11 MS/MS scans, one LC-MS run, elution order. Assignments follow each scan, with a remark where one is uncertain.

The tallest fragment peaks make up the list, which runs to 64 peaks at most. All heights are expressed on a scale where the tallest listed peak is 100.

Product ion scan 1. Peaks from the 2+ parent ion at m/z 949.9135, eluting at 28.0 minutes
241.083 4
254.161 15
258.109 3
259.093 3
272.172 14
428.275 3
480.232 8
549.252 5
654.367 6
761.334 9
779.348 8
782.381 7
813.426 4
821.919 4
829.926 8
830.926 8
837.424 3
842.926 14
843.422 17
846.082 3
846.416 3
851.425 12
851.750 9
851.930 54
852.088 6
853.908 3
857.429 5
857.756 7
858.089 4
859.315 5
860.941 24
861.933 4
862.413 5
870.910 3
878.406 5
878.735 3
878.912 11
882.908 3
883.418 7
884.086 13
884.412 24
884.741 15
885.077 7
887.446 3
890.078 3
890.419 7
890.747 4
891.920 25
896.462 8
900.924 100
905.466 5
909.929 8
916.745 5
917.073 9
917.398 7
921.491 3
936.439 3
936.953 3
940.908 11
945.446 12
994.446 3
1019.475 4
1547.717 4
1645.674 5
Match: RPAEATSS[Phospho]PTS[Phospho]PERPR (60%); alternatively RPAEATS[Phospho]SPTS[Phospho]PERPR (15%); alternatively RPAEATSS[Phospho]PT[Phospho]SPERPR (5%); alternatively RPAEAT[Phospho]SSPTS[Phospho]PERPR (5%); alternatively something else (15%)
Too few site-determining ions to place the modification firmly.
Neutral mass: 1897.812 Da
Peak identities (best match): b2 254.161 | y2 272.172 | y3 428.275 | y5 654.367 | b8-H3PO4 782.381 | precursor-H3PO4^2 900.924 | y8-H3PO4 921.491 | precursor-H2O^2 940.908 | y8 1019.475 | y14 1645.674

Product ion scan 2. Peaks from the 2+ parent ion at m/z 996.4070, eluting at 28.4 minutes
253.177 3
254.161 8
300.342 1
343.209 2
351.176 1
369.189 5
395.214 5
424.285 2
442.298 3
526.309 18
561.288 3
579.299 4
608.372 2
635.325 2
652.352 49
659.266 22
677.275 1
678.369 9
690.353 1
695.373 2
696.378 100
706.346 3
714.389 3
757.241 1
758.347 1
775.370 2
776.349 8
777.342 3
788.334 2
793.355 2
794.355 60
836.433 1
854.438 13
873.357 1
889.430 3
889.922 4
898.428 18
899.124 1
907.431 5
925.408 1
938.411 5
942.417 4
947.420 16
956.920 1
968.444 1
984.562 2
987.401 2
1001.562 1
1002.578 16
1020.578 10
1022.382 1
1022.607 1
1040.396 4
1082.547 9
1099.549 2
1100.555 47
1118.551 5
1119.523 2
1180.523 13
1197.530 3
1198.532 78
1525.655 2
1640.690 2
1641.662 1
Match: RPDHSGGS[Phospho]PS[Phospho]PPTSEPAR (45%); alternatively RPDHS[Phospho]GGSPS[Phospho]PPTSEPAR (40%); alternatively something else (15%)
Too few site-determining ions to place the modification firmly.
Neutral mass: 1990.799 Da
Peak identities (best match): b2 254.161 | y3 343.209 | b3-H2O 351.176 | b3 369.189 | b8-H3PO4 776.349 | y8-H2O 836.433 | y8 854.438 | precursor-H3PO4^2 947.420 | precursor-H2O^2 987.401 | b10-H3PO4 1040.396 | y15-H3PO4 1525.655 | y16-H3PO4 1640.690

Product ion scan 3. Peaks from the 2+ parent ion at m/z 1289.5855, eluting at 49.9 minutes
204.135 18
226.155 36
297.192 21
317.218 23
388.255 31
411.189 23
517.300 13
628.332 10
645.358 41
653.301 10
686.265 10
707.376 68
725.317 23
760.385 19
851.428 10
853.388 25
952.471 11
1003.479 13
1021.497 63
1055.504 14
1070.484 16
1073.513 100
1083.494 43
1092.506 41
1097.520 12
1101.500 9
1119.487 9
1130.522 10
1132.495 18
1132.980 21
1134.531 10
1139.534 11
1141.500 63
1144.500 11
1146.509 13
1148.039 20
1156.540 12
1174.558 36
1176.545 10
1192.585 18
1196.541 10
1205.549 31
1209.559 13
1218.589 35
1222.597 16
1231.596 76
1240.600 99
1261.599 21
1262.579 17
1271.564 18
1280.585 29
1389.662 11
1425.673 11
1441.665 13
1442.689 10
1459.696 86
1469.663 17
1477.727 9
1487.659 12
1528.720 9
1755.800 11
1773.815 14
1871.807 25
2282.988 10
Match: APKPPTDGSTS[Phospho]PTSTPSEDQEALGK (98%)
Bonds covered: 15 of 24; Neutral mass: 2577.156 Da
Peak identities: y2 204.135 | internal PK 226.155 | b3 297.192 | y3 317.218 | y4 388.255 | internal PPTD 411.189 | y5 517.300 | y6-NH3 628.332 | y6 645.358 | internal PSEDQE 686.265 | b7 707.376 | y7 760.385 | b9 851.428 | b10 952.471 | b11-H3PO4 1021.497 | y10-H2O 1055.504 | y10 1073.513 | y22-H3PO4^2 1092.506 | b11 1119.487 | y22-H2O^2 1132.495 | y22-NH3^2 1132.980 | y22^2 1141.500 | y11-H2O 1156.540 | y11 1174.558 | y23-H2O^2 1196.541 | y23^2 1205.549 | precursor-H3PO4^2 1240.600 | y12 1261.599 | precursor-H2O^2 1280.585 | y14-H2O 1441.665 | y14-NH3 1442.689 | y14 1459.696 | b15-H2O 1487.659 | y15-H3PO4 1528.720 | y18-H3PO4 1773.815 | y18 1871.807

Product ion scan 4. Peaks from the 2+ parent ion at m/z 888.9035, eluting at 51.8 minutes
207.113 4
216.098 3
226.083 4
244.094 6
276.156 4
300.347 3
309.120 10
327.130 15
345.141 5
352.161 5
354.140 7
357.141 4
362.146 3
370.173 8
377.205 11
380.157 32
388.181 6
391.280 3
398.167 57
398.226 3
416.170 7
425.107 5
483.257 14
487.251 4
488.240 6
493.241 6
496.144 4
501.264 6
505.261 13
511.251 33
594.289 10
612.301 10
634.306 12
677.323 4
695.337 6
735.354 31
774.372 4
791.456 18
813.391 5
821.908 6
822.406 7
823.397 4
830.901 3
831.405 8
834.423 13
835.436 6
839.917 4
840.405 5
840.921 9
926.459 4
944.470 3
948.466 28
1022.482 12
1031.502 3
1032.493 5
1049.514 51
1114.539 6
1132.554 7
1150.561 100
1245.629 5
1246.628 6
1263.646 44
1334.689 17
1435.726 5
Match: SS[Phospho]STALTTNVTEQTEK (50%); alternatively S[Phospho]SSTALTTNVTEQTEK (25%); alternatively SSS[Phospho]TALTTNVTEQTEK (20%)
Too few site-determining ions to place the modification firmly.
Neutral mass: 1775.792 Da
Peak identities (best match): internal TN 216.098 | b3-H3PO4 244.094 | y2 276.156 | b4-H3PO4 345.141 | y3 377.205 | b4-H2O 425.107 | y4-H2O 487.251 | y4-NH3 488.240 | b5-H2O 496.144 | y4 505.261 | y5 634.306 | y6 735.354 | y7 834.423 | precursor-H3PO4^2 839.917 | b10-H3PO4 944.470 | y8 948.466 | y9-H2O 1031.502 | y9-NH3 1032.493 | y9 1049.514 | y10-H2O 1132.554 | y10 1150.561 | y11-H2O 1245.629 | y11-NH3 1246.628 | y11 1263.646 | y12 1334.689 | y13 1435.726

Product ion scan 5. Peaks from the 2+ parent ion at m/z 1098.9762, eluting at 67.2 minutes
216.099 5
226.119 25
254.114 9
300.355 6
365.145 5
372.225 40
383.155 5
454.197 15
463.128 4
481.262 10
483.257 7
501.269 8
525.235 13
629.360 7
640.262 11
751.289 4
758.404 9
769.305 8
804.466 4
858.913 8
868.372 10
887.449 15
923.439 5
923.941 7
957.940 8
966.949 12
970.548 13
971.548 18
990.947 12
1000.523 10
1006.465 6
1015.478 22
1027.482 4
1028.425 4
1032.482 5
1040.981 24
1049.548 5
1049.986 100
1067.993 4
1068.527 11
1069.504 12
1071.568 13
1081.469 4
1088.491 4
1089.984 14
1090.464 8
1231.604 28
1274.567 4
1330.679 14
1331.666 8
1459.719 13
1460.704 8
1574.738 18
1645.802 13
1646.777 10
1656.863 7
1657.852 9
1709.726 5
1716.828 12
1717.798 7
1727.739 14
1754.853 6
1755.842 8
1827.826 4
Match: S[Phospho]PSEAADEVC[Carbamidomethyl]ALEEKEPQK (95%)
Bonds covered: 16 of 18; Neutral mass: 2195.938 Da
Peak identities: internal PQ 226.119 | b3-H3PO4 254.114 | y3 372.225 | b4-H3PO4 383.155 | b5-H3PO4 454.197 | b4-H2O 463.128 | y4-H2O 483.257 | y4 501.269 | b6-H3PO4 525.235 | y5 629.360 | b7-H3PO4 640.262 | y6 758.404 | b8-H3PO4 769.305 | y15^2 858.913 | b9-H3PO4 868.372 | y7 887.449 | y16^2 923.439 | y16^2+i 923.941 | y17-H2O^2 957.940 | y17^2 966.949 | y8 1000.523 | y18-H2O^2 1006.465 | y18^2 1015.478 | precursor-H3PO4^2 1049.986 | y9 1071.568 | precursor-H2O^2 1089.984 | precursor-NH3^2 1090.464 | y10 1231.604 | y11 1330.679 | y12 1459.719 | y13 1574.738 | y14 1645.802 | y15 1716.828 | b16-H3PO4 1727.739 | y16-H2O 1827.826

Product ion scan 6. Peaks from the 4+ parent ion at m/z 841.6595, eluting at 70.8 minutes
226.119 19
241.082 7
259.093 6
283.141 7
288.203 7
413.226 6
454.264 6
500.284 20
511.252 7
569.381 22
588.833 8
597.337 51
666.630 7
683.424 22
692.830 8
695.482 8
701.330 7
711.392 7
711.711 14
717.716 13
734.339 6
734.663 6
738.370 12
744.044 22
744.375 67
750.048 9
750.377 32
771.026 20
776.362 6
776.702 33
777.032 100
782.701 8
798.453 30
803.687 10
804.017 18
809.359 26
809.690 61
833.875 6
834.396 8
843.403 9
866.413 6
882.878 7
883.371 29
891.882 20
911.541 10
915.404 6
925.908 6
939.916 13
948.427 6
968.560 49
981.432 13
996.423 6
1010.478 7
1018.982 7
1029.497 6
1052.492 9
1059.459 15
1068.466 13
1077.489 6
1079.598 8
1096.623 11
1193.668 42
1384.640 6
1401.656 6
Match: QRQPPGTQQSHSS[Phospho]PGEITSSPQGLDNPALLR (40%); alternatively QRQPPGTQQS[Phospho]HSSPGEITSSPQGLDNPALLR (15%); alternatively QRQPPGTQQSHS[Phospho]SPGEITSSPQGLDNPALLR (15%); alternatively QRQPPGT[Phospho]QQSHSSPGEITSSPQGLDNPALLR (15%)
Too few site-determining ions to place the modification firmly.
Neutral mass: 3362.609 Da
Peak identities (best match): internal PQG 283.141 | y2 288.203 | b3 413.226 | internal PQGLD 511.252 | y5 569.381 | y11-NH3^2 588.833 | y11^2 597.337 | y6 683.424 | b13-H3PO4^2 701.330 | y7 798.453 | b16-H2O^2 882.878 | b16-NH3^2 883.371 | b16^2 891.882 | y8 911.541 | b17-NH3^2 939.916 | b17^2 948.427 | y9 968.560 | y10-NH3 1079.598 | y10 1096.623 | y11 1193.668 | b13-H3PO4 1401.656

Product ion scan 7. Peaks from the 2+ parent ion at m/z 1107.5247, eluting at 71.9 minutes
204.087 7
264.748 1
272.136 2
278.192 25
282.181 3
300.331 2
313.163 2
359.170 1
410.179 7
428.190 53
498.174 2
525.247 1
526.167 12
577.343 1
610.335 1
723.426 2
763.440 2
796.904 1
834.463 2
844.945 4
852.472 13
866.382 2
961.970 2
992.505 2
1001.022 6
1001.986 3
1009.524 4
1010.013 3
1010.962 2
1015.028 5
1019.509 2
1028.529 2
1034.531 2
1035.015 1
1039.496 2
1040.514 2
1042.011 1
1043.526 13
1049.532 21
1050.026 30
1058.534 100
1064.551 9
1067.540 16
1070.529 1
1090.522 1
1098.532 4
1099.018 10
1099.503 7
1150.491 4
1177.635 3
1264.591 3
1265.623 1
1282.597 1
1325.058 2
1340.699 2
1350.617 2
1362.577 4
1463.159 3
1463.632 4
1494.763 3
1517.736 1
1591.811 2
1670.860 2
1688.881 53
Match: DRSS[Phospho]PPPGYIPDELHQVAR (99%)
Bonds covered: 11 of 18; Neutral mass: 2213.035 Da
Peak identities: b2 272.136 | b3 359.170 | b4-H3PO4 428.190 | a4 498.174 | b5-H3PO4 525.247 | b4 526.167 | y5 610.335 | y6 723.426 | y7-H2O 834.463 | y15^2 844.945 | y7 852.472 | y18-H3PO4^2 1001.022 | precursor-H3PO4^2 1058.534 | y9 1064.551 | precursor-H2O^2 1098.532 | precursor-NH3^2 1099.018 | b10 1150.491 | y10 1177.635 | b12-H3PO4 1264.591 | y11 1340.699 | b12 1362.577 | y13 1494.763 | y14 1591.811 | y15-H2O 1670.860 | y15 1688.881

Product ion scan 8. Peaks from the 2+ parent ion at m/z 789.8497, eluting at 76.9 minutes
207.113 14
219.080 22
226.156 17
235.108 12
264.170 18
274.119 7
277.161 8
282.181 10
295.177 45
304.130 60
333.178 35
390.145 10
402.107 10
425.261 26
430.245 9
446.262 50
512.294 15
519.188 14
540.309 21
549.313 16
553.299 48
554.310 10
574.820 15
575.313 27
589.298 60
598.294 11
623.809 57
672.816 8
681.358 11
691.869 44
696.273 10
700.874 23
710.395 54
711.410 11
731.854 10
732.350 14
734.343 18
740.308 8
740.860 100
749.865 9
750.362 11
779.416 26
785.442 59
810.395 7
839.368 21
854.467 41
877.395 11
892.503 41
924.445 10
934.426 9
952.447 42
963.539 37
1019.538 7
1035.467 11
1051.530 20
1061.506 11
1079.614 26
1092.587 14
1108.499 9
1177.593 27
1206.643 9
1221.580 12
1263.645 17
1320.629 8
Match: SFS[Phospho]PKS[Phospho]PLELGEK (99%)
Bonds covered: 6 of 12; Neutral mass: 1577.685 Da
Peak identities: a2 207.113 | internal PK 226.156 | b2 235.108 | b3-H3PO4 304.130 | y3 333.178 | b3 402.107 | y4 446.262 | y10-H3PO4^2 540.309 | y10^2 589.298 | y11-H3PO4^2 623.809 | b6-H3PO4 696.273 | precursor-H3PO4^2 740.860 | y7 785.442 | y8-H3PO4 854.467 | y8-H2O 934.426 | y8 952.447 | y10-H3PO4 1079.614 | y10 1177.593

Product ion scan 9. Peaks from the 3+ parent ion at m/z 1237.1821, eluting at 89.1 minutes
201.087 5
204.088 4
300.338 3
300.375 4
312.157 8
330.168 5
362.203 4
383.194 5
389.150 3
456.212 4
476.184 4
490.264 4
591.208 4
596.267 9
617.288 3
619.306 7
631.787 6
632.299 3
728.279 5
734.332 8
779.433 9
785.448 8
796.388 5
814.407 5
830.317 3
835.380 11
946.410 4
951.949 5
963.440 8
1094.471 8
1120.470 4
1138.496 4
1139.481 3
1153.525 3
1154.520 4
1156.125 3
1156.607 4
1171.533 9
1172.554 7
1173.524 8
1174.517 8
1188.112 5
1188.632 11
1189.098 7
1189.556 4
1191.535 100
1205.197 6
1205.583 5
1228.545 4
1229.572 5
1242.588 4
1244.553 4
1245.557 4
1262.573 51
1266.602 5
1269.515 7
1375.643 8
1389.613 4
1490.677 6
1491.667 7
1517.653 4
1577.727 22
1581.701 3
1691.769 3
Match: ESIAESKS[Phospho]PEMSMQEDC[Carbamidomethyl]ISDIAPMQTDEQTNK (85%); alternatively ESIAES[Phospho]KSPEMSMQEDC[Carbamidomethyl]ISDIAPMQTDEQTNK (10%)
Too few site-determining ions to place the modification firmly.
Bonds covered: 15 of 31; Neutral mass: 3708.524 Da
Peak identities (best match): internal AE 201.087 | b3-H2O 312.157 | b3 330.168 | y3 362.203 | b4-H2O 383.194 | internal MQE 389.150 | internal SMQE 476.184 | y4 490.264 | y10^2 596.267 | b6 617.288 | y5 619.306 | y11^2 631.787 | y6 734.332 | b8-H3PO4 814.407 | y7 835.380 | y8-NH3 946.410 | y8 963.440 | y9 1094.471 | b10-H2O 1120.470 | b11-H3PO4 1171.533 | y10-H2O 1173.524 | y10-NH3 1174.517 | y10 1191.535 | y11-H2O 1244.553 | y11-NH3 1245.557 | y11 1262.573 | b11 1269.515 | y12 1375.643 | b13-H3PO4 1389.613 | y13 1490.677 | y13+i 1491.667 | b14-H3PO4 1517.653 | y14 1577.727

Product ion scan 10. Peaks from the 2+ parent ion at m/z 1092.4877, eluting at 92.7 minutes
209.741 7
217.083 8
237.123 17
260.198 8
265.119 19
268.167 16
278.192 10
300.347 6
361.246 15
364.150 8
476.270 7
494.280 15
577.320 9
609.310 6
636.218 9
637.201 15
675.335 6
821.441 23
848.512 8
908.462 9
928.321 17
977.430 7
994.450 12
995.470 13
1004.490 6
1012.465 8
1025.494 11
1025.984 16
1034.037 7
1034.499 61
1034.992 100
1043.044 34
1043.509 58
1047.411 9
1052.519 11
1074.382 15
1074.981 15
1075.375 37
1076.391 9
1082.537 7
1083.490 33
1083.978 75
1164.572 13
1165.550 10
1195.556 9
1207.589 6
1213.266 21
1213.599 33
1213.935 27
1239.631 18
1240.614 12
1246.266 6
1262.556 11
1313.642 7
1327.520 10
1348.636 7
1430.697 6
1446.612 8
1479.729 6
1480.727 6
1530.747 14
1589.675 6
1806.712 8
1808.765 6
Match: QRS[Phospho]SDYQFPSSPFTDTLK (55%); alternatively QRSS[Phospho]DYQFPSSPFTDTLK (40%)
Too few site-determining ions to place the modification firmly.
Neutral mass: 2182.961 Da
Peak identities (best match): y2 260.198 | y3 361.246 | internal FTD 364.150 | y4 476.270 | y5 577.320 | b5-H2O 636.218 | b5-NH3 637.201 | y12-H2O^2 675.335 | y7 821.441 | y8 908.462 | b7-NH3 928.321 | b8-H3PO4 994.450 | precursor-H3PO4^2 1043.509 | b8-NH3 1075.375 | precursor-H2O^2 1083.490 | precursor-NH3^2 1083.978 | y11 1239.631 | y13 1530.747 | b15-NH3 1806.712

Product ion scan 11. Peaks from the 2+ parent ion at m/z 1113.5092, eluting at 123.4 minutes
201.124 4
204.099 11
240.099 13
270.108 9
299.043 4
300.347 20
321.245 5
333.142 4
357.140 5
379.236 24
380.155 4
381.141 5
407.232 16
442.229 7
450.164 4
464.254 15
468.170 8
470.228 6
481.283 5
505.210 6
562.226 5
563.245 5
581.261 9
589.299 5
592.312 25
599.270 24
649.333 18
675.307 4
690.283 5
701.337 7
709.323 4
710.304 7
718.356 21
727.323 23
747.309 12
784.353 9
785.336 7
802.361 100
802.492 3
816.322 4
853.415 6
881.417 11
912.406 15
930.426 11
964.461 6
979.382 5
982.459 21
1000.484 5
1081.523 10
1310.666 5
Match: [Gln->pyro-Glu]-QLS[Phospho]LGQGSYTVVQPGDSLEQG (90%)
Bonds covered: 8 of 20; Neutral mass: 2225.004 Da
Peak identities: internal TV 201.124 | y2 204.099 | internal PGD 270.108 | y3 333.142 | internal PGDS 357.140 | b4-H3PO4 407.232 | b5-H3PO4 464.254 | internal PGDSL 470.228 | b4 505.210 | b5 562.226 | b6-H3PO4 592.312 | internal PGDSLE 599.270 | b7-H3PO4 649.333 | b6 690.283 | b7 747.309 | y8-H2O 784.353 | y8-NH3 785.336 | y8 802.361 | b8-H2O 816.322 | y9-H2O 912.406 | y9 930.426 | b9-H2O 979.382 | b10-H3PO4 1000.484

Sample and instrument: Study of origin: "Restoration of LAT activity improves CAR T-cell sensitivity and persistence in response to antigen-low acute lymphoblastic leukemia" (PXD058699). Organism: Homo sapiens. Digest: trypsin. Tandem mass spectra were obtained on Q Exactive HF-X by means of HCD fragmentation.